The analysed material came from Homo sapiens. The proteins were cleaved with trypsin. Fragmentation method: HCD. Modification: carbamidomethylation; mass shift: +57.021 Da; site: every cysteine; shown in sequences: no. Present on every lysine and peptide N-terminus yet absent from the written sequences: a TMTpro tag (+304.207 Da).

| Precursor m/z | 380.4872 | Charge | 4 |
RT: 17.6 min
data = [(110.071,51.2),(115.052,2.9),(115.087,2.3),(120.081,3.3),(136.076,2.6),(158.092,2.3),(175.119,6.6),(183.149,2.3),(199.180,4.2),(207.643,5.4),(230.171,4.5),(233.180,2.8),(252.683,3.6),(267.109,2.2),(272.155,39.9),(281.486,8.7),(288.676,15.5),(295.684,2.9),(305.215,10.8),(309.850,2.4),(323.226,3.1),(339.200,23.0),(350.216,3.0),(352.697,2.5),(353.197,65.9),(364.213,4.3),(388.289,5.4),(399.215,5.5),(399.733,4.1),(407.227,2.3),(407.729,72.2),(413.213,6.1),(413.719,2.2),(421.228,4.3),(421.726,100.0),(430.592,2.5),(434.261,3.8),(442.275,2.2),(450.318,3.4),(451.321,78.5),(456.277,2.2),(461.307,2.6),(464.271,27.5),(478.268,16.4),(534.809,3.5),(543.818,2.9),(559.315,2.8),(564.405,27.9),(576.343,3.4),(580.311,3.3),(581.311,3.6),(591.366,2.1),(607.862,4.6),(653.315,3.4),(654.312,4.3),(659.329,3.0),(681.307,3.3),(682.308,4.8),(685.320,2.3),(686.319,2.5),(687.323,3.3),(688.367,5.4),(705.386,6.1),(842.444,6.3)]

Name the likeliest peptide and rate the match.
1. RDEHLLK (99%)

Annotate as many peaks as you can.
110.071 imm. H | 267.109 internal-EH | 281.486 b4^3+ | 288.676 b2^2+ | 305.215 tag ion | 353.197 b3^2+ | 413.213 b4-NH3^2+ | 421.726 b4^2+ | 451.321 y1 | 478.268 b5^2+ | 534.809 b6^2+ | 559.315 b2-NH3 | 564.405 y2 | 576.343 b2 | 705.386 b3 | 842.444 b4

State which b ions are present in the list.
b2, b3, b4, b5 and b6.